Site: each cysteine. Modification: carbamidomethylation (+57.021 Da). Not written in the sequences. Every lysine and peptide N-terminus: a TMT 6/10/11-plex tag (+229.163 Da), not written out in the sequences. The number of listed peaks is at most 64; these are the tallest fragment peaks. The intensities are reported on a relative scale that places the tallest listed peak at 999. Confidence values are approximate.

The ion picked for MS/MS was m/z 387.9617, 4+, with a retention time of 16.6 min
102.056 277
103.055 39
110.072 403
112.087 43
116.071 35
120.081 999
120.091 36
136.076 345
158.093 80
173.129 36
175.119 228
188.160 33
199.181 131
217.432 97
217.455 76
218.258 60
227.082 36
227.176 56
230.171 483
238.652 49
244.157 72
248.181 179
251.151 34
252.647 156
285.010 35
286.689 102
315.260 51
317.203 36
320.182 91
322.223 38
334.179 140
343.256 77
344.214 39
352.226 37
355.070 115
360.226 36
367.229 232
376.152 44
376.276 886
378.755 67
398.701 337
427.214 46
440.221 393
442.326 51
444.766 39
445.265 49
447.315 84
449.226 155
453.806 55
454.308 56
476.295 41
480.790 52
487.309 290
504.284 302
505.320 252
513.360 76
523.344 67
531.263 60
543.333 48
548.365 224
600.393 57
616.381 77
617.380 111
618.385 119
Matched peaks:
- y1 +K, 376.276
- y2 +E, 505.320
- b1 +H, 367.229
- b2 +H, 504.284
- b2²⁺, 252.647
- b3²⁺ +Y, 334.179
- b4²⁺ +E, 398.701
- b5²⁺ +T, 449.226
- y2-H2O, 487.309
- y2-H2O²⁺, 244.157
- b5-H2O²⁺, 440.221
- a2, 476.295
- imm E, 102.056
- imm H, 110.072
- imm F, 120.081
- imm Y, 136.076
- cleaved tag, 230.171
ID: HHYETFEK
Conf.: confident, 99%
Could also be: none close
Molecular formula: C66[13C]8H107N15[15N]2O19
Mass error: +2.5 ppm
Share of listed intensity explained: 64%
Bonds covered: 7 of 7

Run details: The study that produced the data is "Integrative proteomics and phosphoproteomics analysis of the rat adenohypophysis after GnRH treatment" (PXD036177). The sample is from Rattus norvegicus. The sample: material: adenohypophysis; multiplexed conditions: negative control and GnRH (gonadorelin) treated. The sample was digested using trypsin. The fragmentation method was HCD, and the measurements were made on Q Exactive HF.